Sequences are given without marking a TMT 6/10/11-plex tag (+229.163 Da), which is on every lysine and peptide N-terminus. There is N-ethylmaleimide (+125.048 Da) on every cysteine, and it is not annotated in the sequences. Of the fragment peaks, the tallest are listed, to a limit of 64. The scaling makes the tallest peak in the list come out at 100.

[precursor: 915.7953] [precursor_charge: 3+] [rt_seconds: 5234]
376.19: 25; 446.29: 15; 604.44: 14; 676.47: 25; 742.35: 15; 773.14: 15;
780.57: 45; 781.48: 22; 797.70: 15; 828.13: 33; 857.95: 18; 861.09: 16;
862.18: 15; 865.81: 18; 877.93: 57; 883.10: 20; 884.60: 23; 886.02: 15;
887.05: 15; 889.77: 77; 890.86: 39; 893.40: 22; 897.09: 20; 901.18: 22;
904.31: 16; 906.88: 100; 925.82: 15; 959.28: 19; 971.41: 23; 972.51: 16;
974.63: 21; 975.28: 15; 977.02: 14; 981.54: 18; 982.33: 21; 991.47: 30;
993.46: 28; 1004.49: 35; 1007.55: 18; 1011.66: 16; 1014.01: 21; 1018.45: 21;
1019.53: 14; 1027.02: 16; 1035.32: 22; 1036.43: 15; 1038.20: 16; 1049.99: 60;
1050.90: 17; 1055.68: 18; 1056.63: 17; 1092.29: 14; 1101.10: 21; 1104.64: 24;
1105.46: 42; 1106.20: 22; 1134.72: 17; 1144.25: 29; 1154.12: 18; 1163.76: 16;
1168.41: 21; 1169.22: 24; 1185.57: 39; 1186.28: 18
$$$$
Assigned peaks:
| m/z | ion |
|---|---|
| 376.19 | y1+ |
| 676.47 | y4+ |
| 991.47 | y7+ |
| 883.10 | y13++ |
| 981.54 | b7+ |
| 877.93 | b13++ |
| 1185.57 | b19++ |
Sequences that fit:
#1 LPGGQWIYMSDNYTDVNGEK	fairly confident
Modifications: only the fixed ones
Chemical formula: C117[13C]8H187N27[15N]2O38S
Calculated mass: 2744.3522 Da
Matched intensity: 14%
Bonds covered: 4 of 19
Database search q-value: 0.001
From protein: Dysferlin (Dysf, Q9ESD7)
Residues: 970-989
Observed mass: 2744.364 Da
Stretches of unproven order: L1-I7, Y8-Y13, T14-V16, N17-E19

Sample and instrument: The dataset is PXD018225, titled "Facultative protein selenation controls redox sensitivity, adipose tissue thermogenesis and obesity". The sample comes from Mus musculus. Proteolytic enzyme: trypsin. The instrument was LTQ Orbitrap Velos, and the fragmentation method was CID. Low-resolution MS/MS; allow 0.5 m/z on fragment masses.